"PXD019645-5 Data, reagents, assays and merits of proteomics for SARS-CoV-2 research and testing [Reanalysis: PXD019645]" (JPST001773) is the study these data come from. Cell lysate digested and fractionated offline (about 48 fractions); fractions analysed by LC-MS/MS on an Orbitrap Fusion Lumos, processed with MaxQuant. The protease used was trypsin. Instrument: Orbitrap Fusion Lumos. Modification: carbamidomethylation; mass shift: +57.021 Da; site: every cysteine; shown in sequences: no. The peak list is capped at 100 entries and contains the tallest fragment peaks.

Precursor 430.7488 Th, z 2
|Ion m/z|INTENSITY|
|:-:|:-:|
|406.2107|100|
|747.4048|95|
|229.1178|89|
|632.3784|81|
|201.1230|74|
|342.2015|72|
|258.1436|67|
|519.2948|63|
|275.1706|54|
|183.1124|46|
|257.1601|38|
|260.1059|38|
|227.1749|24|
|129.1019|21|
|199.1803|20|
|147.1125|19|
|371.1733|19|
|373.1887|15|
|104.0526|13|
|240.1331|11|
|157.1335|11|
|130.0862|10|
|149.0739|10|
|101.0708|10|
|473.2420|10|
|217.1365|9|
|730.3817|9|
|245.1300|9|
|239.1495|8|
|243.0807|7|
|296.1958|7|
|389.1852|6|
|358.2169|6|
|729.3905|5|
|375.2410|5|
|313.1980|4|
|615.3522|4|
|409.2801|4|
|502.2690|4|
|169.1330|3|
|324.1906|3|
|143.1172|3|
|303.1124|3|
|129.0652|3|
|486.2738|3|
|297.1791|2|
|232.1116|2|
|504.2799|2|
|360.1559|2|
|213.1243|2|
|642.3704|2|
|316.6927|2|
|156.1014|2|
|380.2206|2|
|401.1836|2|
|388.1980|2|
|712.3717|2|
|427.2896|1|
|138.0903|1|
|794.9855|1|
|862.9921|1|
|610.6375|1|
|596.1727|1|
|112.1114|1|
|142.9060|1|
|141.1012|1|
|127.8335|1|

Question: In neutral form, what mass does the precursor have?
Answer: 859.483 Da; that is (m/z − 1.00728) times 2.

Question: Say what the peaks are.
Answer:
  147.1125 y1
  275.1706 y2
  406.2107 y3
  519.2948 y4
  632.3784 y5
  316.6927 y5++
  747.4048 y6
  229.1178 b2
  342.2015 b3
  129.1019 y1-H2O
  130.0862 y1-NH3
  257.1601 y2-H2O
  258.1436 y2-NH3
  388.1980 y3-H2O
  389.1852 y3-NH3
  502.2690 y4-NH3
  615.3522 y5-NH3
  729.3905 y6-H2O
  730.3817 y6-NH3
  324.1906 b3-H2O
  201.1230 a2
  199.1803 LL-CO internal
  217.1365 LM-CO internal
  227.1749 LL internal
  232.1116 MQ-CO internal
  245.1300 LM internal
  260.1059 MQ internal
  358.2169 LLM internal
  373.1887 LMQ internal
  473.2420 DLLM internal
  486.2738 LLMQ internal
  101.0708 immonium Q
  104.0526 immonium M

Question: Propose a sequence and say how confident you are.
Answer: LDLLMQK
How sure: 0.99

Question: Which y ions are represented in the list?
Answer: y1, y2, y3, y4, y5 and y6.

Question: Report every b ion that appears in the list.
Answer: b2 and b3.